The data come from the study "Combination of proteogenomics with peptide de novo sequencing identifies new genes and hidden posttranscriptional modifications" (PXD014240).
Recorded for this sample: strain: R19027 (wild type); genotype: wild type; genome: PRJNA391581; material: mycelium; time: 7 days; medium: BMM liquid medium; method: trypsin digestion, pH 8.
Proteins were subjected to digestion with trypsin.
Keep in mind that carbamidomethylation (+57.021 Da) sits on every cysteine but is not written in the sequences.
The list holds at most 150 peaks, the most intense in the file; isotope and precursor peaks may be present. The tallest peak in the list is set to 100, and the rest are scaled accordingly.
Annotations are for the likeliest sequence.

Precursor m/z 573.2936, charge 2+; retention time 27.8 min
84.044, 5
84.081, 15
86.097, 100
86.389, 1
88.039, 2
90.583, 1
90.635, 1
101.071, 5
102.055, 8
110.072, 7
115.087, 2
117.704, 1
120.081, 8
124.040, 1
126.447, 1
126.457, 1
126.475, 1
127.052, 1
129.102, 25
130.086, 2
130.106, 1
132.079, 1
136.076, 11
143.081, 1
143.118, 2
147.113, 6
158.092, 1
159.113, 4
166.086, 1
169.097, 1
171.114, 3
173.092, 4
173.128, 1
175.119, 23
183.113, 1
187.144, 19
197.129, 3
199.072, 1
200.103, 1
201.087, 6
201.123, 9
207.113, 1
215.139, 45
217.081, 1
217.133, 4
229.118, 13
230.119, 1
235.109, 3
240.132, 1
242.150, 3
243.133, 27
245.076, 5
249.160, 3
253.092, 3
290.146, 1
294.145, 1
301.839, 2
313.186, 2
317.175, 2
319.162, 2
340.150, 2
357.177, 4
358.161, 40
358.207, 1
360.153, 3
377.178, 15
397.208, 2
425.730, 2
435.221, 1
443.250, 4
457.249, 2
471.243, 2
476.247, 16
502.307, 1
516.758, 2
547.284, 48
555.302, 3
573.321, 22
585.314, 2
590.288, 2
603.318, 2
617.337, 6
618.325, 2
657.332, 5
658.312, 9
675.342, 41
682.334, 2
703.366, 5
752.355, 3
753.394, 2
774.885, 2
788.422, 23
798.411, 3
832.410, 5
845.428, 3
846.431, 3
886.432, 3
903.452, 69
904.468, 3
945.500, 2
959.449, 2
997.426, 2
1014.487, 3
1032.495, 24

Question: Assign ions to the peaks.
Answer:
immonium L/I: 86.097
y8: 903.452
y5: 547.284
a2: 215.139
y6: 675.342
b3: 358.161
b2: 243.133
y9: 1032.495
y7: 788.422
y1: 175.119
y4: 476.247
y3: 377.178
internal-DL: 229.118
internal-DL-CO: 201.123
y6-NH3: 658.312
immonium E: 102.055
internal-ED: 245.076
y6-H2O: 657.332
immonium Q: 101.071
immonium E-H2O: 84.044
internal-DLQ: 357.177
a4: 443.250
y3-NH3: 360.153
internal-AV: 171.114
internal-LQ: 242.150
y8-NH3: 886.432
y9-H2O: 1014.487
internal-AV-CO: 143.118
b4: 471.243
b3-H2O: 340.150
immonium D: 88.039
internal-LQA: 313.186
internal-QA: 200.103
y2: 290.146
y1-NH3: 158.092
internal-ED-CO: 217.081

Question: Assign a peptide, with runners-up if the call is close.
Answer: IEDLQAVSDR
Probability correct: 0.99

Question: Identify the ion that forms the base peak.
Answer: The ion observed at m/z 86.097 is immonium L/I. It represents the immonium ion of leucine or isoleucine.

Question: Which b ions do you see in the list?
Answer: b2, b3 and b4.